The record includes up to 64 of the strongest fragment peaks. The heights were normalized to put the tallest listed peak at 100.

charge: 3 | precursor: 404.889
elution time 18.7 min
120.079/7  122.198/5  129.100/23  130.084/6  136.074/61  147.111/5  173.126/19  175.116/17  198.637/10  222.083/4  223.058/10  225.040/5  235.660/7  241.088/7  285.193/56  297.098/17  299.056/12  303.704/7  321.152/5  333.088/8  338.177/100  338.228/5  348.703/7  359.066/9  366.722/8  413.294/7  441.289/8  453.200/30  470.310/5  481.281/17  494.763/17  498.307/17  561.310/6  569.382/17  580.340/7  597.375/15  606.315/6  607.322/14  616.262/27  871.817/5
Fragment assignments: y2 = 338.177, Y immonium = 136.074, y3 = 453.200, y4 = 616.262, b5 = 498.307, b5-NH3 = 481.281, a6 = 569.382, y1 = 175.116, b6 = 597.375, b4 = 441.289, b6-NH3 = 580.340, a4 = 413.294, a5 = 470.310, y2-NH3 = 321.152
Match: KRGVGVYDYR (high, 99%)
PTMs: none
Intensity explained: 54%
Bond coverage: 6 of 9
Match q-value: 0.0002
Observed mass: 1211.645 Da

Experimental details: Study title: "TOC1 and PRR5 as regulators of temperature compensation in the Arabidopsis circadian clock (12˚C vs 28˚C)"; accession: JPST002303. organism=Arabidopsis thaliana. The protease here was trypsin. Which instrument and fragmentation? Orbitrap Exploris 480 and HCD.